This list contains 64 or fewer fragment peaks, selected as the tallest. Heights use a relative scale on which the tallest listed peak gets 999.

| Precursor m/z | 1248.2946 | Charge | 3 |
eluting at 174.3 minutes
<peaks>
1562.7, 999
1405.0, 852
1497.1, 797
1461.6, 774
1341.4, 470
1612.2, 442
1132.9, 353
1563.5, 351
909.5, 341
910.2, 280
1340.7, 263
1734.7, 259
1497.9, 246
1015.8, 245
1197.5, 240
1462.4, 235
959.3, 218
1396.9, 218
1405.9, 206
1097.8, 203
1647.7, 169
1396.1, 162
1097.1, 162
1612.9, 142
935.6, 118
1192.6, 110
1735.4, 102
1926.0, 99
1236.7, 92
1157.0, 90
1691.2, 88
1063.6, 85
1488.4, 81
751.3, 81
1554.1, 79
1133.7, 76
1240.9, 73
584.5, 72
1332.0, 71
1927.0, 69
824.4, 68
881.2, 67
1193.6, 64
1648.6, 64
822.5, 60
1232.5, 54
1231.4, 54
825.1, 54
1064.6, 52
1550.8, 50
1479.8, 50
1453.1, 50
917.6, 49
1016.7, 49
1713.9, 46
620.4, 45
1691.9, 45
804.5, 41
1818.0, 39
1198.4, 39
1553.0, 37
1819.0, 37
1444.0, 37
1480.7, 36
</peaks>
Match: FQSSAVMALQEASEAYLVGLFEDTNLC(+57.02)AIHAK(+229.16)
Confidence: 99%
Other contenders: nothing close
Chemical formula: C163[13C]4H261N40[15N]O52S2
Share of listed intensity explained: 70%
Bonds covered: 19 of 31
Fragment assignments: y3+ = 584.5; y12++ = 824.4; y13++ = 881.2; y14+ = 1818.0; y14++ = 909.5; y15++ = 959.3; y16++ = 1015.8; y17++ = 1097.1; y18++ = 1132.9; y19++ = 1197.5; y20++ = 1240.9; y22++ = 1340.7; y23++ = 1405.0; y24++ = 1461.6; y25++ = 1497.1; y26++ = 1562.7; y27++ = 1612.2; y29++ = 1691.2; y30++ = 1734.7; y30+++ = 1157.0; b6+ = 620.4; b7+ = 751.3; b8+ = 822.5; b9+ = 935.6; b10+ = 1063.6; b11+ = 1192.6; b14+ = 1479.8; b15+ = 1550.8; b16+ = 1713.9; b18+ = 1926.0; b8-H2O+ = 804.5; y23-H2O++ or y23-NH3++ = 1396.1; y12+ or y28++ = 1647.7; b10+ M+1 = 1064.6; b11+ M+1 = 1193.6; b14+ M+1 = 1480.7; y14+ M+1 = 1819.0; b18+ M+1 = 1927.0

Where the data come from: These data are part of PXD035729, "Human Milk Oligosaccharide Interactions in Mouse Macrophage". organism=Mus musculus. Photoactivatable diazirine-alkyne probes derived from human milk oligosaccharides were used to capture, enrich and identify their protein binding partners in live RAW264.7 mouse macrophages. Probe-crosslinked proteins were enriched and quantified by TMT multiplexing, comparing four HMO probes against a control probe and, for the 3'-sialyllactose probe, competition with excess free 3'-sialyllactose. Conditions of this sample: strain: RAW 264.7; material: macrophage cells; extract: streptavidin enrichment of probe-crosslinked proteins. Cleavage enzyme: trypsin. Fragmentation was done with CID. MS2 resolution: low (0.5 m/z tolerance).